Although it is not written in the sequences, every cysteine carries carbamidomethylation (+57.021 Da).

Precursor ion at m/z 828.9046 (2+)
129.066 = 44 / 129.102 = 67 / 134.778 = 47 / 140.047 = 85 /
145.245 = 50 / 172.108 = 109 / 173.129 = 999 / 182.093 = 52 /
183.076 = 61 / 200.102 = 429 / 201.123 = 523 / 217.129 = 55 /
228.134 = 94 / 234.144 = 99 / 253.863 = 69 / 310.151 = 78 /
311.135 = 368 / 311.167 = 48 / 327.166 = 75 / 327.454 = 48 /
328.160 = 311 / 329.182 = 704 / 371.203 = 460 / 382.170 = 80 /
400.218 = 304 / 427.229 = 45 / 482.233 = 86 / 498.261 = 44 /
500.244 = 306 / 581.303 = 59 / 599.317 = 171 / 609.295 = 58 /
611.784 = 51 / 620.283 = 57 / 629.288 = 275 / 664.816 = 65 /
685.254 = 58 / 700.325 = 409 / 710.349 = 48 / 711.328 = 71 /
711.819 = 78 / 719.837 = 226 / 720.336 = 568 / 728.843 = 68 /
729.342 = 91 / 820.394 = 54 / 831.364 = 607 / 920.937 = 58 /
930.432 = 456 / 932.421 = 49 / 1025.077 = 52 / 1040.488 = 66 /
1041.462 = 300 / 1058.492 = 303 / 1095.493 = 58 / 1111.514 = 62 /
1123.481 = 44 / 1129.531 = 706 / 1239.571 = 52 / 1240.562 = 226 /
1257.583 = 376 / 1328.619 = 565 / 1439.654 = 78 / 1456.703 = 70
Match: TVQAQAQVMAEEHSK (99%)
Formula: C68H113N21O25S
Error: +0.6 ppm
Neutral mass: 1655.795 Da
Residues the ladder does not order: T1-V2, S14-K15
Peak identities:
m/z 129.102: y1-H2O
m/z 172.108: int QA-CO
m/z 173.129: a2
m/z 200.102: int QA
m/z 201.123: b2
m/z 228.134: int VQ
m/z 234.144: y2
m/z 311.167: b3-H2O
m/z 328.160: int QAQ
m/z 329.182: b3
m/z 371.203: y3
m/z 400.218: b4
m/z 427.229: int VQAQ
m/z 482.233: y4-H2O
m/z 500.244: y4
m/z 581.303: b6-H2O
m/z 599.317: b6
m/z 629.288: y5
m/z 664.816: y12++
m/z 700.325: y6
m/z 710.349: b7-NH3
m/z 719.837: y13-H2O++
m/z 720.336: y13-NH3++
m/z 728.843: y13++
m/z 729.342: y13++ isotope
m/z 820.394: p-NH3++
m/z 831.364: y7
m/z 930.432: y8
m/z 1040.488: y9-H2O
m/z 1041.462: y9-NH3
m/z 1058.492: y9
m/z 1111.514: y10-H2O
m/z 1129.531: y10
m/z 1239.571: y11-H2O
m/z 1240.562: y11-NH3
m/z 1257.583: y11
m/z 1328.619: y12
m/z 1439.654: y13-NH3

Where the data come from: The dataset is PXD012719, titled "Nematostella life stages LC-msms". The material is from Nematostella vectensis. Digestion enzyme: trypsin. The spectra come from Q Exactive, and fragmentation was by HCD.